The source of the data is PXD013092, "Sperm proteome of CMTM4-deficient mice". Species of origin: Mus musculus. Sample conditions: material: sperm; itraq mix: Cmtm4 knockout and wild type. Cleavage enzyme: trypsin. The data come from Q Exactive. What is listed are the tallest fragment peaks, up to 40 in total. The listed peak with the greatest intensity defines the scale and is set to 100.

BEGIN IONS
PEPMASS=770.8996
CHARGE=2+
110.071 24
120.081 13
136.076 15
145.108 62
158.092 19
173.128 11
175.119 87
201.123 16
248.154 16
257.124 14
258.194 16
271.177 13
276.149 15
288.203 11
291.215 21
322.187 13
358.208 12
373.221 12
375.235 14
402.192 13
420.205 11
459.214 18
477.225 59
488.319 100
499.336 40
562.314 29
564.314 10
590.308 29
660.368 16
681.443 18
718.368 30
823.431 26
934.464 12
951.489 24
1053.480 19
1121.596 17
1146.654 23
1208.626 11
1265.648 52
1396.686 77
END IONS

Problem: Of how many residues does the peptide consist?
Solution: Number of residues: 13.

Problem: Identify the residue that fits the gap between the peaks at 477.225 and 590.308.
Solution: The gap equals 113.083 and corresponds to leucine or isoleucine (L/I), which has a residue mass of 113.084.

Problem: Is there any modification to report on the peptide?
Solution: Yes, this peptide has an iTRAQ 4-plex tag on the N-terminus.

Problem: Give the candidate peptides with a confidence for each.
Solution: (itraq4)-MGSGIQYGDISLR
Confidence: 99%

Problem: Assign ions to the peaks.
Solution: 175.119 = y1 +R, 288.203 = y2 +L, 375.235 = y3 +S, 488.319 = y4 +I, 660.368 = y6 +GD, 823.431 = y7 +Y, 951.489 = y8 +Q, 1121.596 = y10 +GI, 1208.626 = y11 +S, 1265.648 = y12 +G, 276.149 = b1 +(itraq4)-M, 420.205 = b3 +GS, 477.225 = b4 +G, 590.308 = b5 +I, 718.368 = b6 +Q, 1053.480 = b9 +YGD, 158.092 = y1-NH3, 271.177 = y2-NH3, 358.208 = y3-NH3, 934.464 = y8-NH3, 402.192 = b3-H2O, 459.214 = b4-H2O, 248.154 = a1, 562.314 = a5, 173.128 = internal IS-CO, 201.123 = internal IS, 136.076 = immonium Y, 145.108 = intact tag

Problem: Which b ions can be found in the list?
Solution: b1, b3, b4, b5, b6 and b9.

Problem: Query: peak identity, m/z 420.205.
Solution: m/z 420.205 is due to b3, that is, the first 3 residues (MGS), charge 1+.